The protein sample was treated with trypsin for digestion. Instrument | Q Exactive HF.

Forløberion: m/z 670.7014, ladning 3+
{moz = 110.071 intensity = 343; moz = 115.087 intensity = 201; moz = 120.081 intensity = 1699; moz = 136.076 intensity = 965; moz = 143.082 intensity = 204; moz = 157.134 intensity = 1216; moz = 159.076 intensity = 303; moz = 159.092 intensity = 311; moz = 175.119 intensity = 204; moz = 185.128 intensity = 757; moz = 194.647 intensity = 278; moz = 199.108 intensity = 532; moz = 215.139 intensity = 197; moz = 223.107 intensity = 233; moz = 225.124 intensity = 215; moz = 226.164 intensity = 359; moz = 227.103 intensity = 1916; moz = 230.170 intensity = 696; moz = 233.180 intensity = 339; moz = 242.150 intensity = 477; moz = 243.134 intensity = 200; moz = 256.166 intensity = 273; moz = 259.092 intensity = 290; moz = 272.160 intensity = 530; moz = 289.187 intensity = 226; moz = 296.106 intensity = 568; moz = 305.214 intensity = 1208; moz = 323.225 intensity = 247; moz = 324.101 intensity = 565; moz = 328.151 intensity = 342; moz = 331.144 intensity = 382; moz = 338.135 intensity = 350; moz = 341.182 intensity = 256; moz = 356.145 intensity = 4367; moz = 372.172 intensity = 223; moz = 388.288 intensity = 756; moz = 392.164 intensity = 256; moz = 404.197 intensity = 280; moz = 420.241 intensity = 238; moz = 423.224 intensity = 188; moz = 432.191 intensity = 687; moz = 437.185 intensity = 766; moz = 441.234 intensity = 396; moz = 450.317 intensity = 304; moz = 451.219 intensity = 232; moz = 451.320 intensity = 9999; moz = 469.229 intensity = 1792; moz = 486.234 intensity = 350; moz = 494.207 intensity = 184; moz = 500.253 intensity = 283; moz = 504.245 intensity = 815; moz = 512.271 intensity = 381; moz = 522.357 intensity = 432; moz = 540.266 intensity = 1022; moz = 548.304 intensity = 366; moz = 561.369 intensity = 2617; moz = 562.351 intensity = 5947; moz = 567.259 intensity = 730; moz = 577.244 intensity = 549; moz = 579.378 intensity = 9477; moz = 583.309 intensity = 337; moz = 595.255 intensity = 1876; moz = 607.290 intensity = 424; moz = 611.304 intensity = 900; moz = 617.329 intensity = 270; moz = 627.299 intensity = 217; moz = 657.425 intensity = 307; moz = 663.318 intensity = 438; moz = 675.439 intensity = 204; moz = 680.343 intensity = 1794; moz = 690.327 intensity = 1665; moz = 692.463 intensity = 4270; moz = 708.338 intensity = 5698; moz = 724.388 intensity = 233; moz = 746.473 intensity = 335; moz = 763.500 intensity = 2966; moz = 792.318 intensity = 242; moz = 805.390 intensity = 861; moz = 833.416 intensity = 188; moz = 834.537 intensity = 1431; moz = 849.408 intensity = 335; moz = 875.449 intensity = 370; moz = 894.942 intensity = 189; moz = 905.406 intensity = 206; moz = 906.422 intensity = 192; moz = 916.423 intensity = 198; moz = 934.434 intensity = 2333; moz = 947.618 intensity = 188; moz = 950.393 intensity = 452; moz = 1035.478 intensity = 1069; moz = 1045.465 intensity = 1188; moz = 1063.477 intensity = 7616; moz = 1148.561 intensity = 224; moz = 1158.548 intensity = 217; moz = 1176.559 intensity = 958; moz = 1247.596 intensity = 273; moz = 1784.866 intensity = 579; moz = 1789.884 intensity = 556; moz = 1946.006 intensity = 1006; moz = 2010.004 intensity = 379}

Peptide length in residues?
Residues: 15.

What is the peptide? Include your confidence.
* TGLC[Carbamidomethyl]YLPEELAALQK[TMTpro] (prob. 0.99)

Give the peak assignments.
451.320 is y1 | 226.164 is y1^2+ | 579.378 is y2 | 692.463 is y3 | 763.500 is y4 | 834.537 is y5 | 947.618 is y6 | 159.076 is b2 | 272.160 is b3 | 432.191 is b4 | 595.255 is b5 | 708.338 is b6 | 805.390 is b7 | 934.434 is b8 | 1063.477 is b9 | 1176.559 is b10 | 1247.596 is b11 | 561.369 is y2-H2O | 562.351 is y2-NH3 | 675.439 is y3-NH3 | 746.473 is y4-NH3 | 577.244 is b5-H2O | 690.327 is b6-H2O | 916.423 is b8-H2O | 1045.465 is b9-H2O | 1158.548 is b10-H2O | 404.197 is a4 | 567.259 is a5 | 680.343 is a6 | 1035.478 is a9 | 1148.561 is a10 | 115.087 is AA-CO internal | 143.082 is AA internal | 157.134 is LA-CO internal | 185.128 is LA internal | 199.108 is PE-CO internal | 215.139 is EL-CO internal | 225.124 is EL-H2O internal | 227.103 is PE internal | 242.150 is LQ internal | 243.134 is EL internal | 256.166 is LAA internal | 259.092 is EE internal | 296.106 is C[Carbamidomethyl]Y-CO internal | 324.101 is C[Carbamidomethyl]Y internal | 331.144 is GLC[Carbamidomethyl] internal | 338.135 is PEE-H2O internal | 356.145 is PEE internal | 437.185 is LC[Carbamidomethyl]Y internal | 469.229 is LPEE internal | 494.207 is GLC[Carbamidomethyl]Y internal | 540.266 is PEELA internal | 611.304 is PEELAA internal | 136.076 is imm Y | 305.214 is whole tag

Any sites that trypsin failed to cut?
No site was missed.